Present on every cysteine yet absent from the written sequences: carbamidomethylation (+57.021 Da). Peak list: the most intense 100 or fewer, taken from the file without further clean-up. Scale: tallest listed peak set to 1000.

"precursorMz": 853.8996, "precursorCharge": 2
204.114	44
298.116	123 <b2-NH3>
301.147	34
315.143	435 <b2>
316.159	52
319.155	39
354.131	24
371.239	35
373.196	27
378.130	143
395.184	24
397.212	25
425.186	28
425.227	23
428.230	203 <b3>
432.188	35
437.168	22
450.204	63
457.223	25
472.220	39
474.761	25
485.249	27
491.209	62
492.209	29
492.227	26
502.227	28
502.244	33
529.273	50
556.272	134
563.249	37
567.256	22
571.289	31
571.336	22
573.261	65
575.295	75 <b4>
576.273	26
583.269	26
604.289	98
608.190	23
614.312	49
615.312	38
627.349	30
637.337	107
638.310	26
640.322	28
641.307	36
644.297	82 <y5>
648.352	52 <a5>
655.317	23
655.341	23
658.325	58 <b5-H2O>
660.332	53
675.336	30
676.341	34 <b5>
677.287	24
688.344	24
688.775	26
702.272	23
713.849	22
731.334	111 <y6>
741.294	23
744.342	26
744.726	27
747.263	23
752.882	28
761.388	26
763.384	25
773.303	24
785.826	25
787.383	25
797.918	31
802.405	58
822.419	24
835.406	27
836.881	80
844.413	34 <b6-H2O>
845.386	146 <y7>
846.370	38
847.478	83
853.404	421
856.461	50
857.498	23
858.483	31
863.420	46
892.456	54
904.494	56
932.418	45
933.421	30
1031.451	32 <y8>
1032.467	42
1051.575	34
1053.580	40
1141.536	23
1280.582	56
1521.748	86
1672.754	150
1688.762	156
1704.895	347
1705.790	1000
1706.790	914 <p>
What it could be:
1. WQIFTWNSGYNYK, 0.99
Modified residues: none | Chemical formula: C83H107N19O21 | Calculated mass: 1705.7889 Da | Precursor error: -2.5 ppm | Bonds covered: 7 of 12 | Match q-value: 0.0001 | Neutral mass: 1705.785 Da
Probable second peptide in the scan: IAQNEVFGPILVM(ox)MK (2+), giving 425.186 (y3); 556.272 (b5); 637.337 (y5); 655.341 (b6); 802.405 (b7); 847.478 (y7); 904.494 (y8)

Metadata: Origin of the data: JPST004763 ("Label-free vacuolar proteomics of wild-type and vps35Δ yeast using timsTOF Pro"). Organism(s): Saccharomyces cerevisiae. Conditions of this sample: strain: BY4741; material: isolated vacuoles; genotype: vps35 deletion; time: stationary phase. The sample was digested using trypsin. Spectra from timsTOF Pro.